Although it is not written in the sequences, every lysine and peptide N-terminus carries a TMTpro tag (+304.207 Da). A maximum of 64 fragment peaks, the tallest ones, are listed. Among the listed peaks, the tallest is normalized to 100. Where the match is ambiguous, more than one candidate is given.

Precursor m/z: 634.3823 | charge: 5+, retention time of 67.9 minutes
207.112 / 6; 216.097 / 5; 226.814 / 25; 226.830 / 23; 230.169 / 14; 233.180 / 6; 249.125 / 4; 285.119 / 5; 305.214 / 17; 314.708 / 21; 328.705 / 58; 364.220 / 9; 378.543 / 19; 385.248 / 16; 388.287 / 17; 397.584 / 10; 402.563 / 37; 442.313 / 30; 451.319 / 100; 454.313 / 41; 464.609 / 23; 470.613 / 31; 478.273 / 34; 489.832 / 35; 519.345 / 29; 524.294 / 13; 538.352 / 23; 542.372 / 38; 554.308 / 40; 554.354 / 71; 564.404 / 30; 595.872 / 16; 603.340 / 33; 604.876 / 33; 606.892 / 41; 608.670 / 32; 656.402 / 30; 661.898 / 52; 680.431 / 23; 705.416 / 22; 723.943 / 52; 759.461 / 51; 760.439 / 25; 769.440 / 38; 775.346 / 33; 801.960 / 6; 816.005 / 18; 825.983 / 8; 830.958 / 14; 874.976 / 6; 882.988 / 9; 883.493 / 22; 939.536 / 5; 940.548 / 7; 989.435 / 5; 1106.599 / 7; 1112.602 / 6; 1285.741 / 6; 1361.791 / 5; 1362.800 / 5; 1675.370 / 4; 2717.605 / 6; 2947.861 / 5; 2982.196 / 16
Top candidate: KAVAETNSQLASFESIKK, probability 99%
Monoisotopic mass: 3166.8708 Da
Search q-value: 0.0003
Organism: Bdellovibrio bacteriovorus
Neutral mass: 3166.875 Da
Assignments: 451.319 [y1], 554.354 [b5 2+], 661.898 [b7 2+], 723.943 [y7 2+], 759.461 [y8 2+], 454.313 [b3 2+], 606.892 [y5 2+], 542.372 [y4 2+], 769.440 [b9 2+], 489.832 [b4 2+], 604.876 [b6 2+], 442.313 [y2 2+], 760.439 [b9-H2O 2+], 680.431 [y6 2+], 705.416 [b8 2+], 816.005 [y9 2+], 305.214 [intact tag], 595.872 [b6-H2O 2+], 825.983 [b10 2+], 216.097 [TN internal]

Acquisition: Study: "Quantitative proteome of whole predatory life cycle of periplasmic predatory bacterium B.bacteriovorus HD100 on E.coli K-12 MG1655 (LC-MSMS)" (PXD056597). Sample origin: Bdellovibrio bacteriovorus HD100. Sample details: strain: HD100 and K-12 MG1655; material: cell pellet; genotype: wild type; medium: Ca/HEPES buffer. Protein cleavage by trypsin. Measured on Orbitrap Fusion Lumos.